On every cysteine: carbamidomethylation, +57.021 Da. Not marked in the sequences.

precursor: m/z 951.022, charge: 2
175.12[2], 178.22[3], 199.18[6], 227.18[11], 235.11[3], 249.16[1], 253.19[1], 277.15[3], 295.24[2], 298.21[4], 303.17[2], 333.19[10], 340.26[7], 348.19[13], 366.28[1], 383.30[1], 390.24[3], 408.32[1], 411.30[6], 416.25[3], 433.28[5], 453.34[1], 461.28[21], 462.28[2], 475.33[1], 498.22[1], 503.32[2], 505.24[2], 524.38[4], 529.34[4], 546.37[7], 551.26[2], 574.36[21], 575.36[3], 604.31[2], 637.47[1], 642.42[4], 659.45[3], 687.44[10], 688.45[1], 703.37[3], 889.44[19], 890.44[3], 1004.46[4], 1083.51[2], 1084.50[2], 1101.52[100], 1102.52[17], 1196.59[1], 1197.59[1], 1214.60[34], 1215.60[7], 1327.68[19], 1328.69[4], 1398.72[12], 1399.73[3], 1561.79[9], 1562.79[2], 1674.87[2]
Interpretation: none found
Measured neutral mass: 1900.029 Da

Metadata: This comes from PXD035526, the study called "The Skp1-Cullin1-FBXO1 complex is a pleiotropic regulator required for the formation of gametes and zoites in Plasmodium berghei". Sample origin: Plasmodium berghei anka. Formaldehyde-fixed parasites lysed in RIPA, anti-HA magnetic bead immunoprecipitation, on-bead urea reduction/alkylation and trypsin digestion, C18 desalting; nanoLC-ESI-MS/MS DDA on Q Exactive Plus or Orbitrap Fusion Lumos, 90 min C18 gradient. Recorded for this sample: strain: ANKA; extract: anti-HA co-immunoprecipitation. Low-resolution MS/MS; allow 0.5 m/z on fragment masses.